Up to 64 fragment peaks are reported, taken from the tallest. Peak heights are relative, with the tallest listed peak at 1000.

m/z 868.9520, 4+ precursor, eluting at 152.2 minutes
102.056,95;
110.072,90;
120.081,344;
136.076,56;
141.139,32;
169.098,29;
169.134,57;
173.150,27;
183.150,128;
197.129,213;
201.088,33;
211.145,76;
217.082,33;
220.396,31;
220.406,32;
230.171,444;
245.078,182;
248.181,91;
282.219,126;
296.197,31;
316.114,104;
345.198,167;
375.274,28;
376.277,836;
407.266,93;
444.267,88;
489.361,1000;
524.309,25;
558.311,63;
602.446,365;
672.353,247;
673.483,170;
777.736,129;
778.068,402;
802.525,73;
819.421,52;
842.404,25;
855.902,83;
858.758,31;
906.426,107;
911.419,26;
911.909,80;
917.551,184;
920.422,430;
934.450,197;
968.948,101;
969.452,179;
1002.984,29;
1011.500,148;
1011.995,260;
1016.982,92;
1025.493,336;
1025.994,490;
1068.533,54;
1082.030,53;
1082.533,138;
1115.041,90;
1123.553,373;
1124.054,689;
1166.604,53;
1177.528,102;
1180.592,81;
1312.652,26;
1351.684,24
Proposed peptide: (tmt)-DVNNFDQDFTREEPILT(ph)LVDEAIIK(tmt)
Reliability: 0.99
Modified residues: a TMT 6/10/11-plex tag on the N-terminus, phosphorylation on T17 and a TMT 6/10/11-plex tag on K25
Calculated monoisotopic mass: 3471.7580 Da
Mass error: +6.0 ppm
Matched intensity: 76%
Peak identities: 102.056 (imm E), 120.081 (imm F), 183.150 (internal PI-CO), 201.088 (internal EA), 211.145 (internal PI), 217.082 (internal DE-CO), 230.171 (intact tag), 245.078 (internal DE), 316.114 (internal DEA), 345.198 (b1), 376.277 (y1), 444.267 (b2), 489.361 (y2), 558.311 (b3), 602.446 (y3), 672.353 (b4), 673.483 (y4), 802.525 (y5), 819.421 (b5), 855.902 (b12²⁺), 911.419 (b13-H2O²⁺), 911.909 (b13-NH3²⁺), 917.551 (y6), 920.422 (b13²⁺), 934.450 (b6), 968.948 (b14²⁺), 969.452 (b14²⁺+i), 1016.982 (b15-NH3²⁺), 1025.493 (b15²⁺), 1025.994 (b15²⁺+i), 1082.030 (b16²⁺), 1123.553 (b17-H3PO4²⁺), 1124.054 (b17-H3PO4²⁺+i), 1177.528 (b8)

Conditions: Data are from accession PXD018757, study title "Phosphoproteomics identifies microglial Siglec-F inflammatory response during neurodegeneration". Taxonomy: Mus musculus. Digest: trypsin. Ions fragmented via HCD.